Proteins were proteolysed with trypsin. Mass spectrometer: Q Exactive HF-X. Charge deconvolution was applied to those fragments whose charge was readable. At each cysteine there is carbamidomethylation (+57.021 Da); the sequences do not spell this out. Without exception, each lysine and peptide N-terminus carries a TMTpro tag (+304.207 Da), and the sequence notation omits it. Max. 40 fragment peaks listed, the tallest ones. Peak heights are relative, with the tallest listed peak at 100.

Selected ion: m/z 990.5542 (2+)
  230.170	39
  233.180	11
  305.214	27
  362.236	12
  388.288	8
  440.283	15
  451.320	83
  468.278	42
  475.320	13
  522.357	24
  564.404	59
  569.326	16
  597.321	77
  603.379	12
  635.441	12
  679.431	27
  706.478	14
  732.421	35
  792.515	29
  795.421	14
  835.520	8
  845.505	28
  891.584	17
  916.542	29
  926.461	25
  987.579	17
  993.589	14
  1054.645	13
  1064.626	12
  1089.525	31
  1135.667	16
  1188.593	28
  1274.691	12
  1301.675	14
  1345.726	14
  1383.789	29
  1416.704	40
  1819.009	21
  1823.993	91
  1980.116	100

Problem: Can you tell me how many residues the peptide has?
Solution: It has 11 residues.

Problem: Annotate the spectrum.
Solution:
y1	451.320
y2	564.404
y3	679.431
y4	792.515
y5	891.584
y6	1054.645
y9	1383.789
b1	468.278
b2	597.321
b4	795.421
b5	926.461
b6	1089.525
b7	1188.593
b8	1301.675
b9	1416.704
a1	440.283
a2	569.326
whole tag	305.214

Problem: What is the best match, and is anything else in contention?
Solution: {"YEPTMYVLDIK": "99%"}

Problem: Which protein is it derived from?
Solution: Protein disulfide-isomerase A4 (PDIA4, A0A9F2PNC5), residues 360 to 370.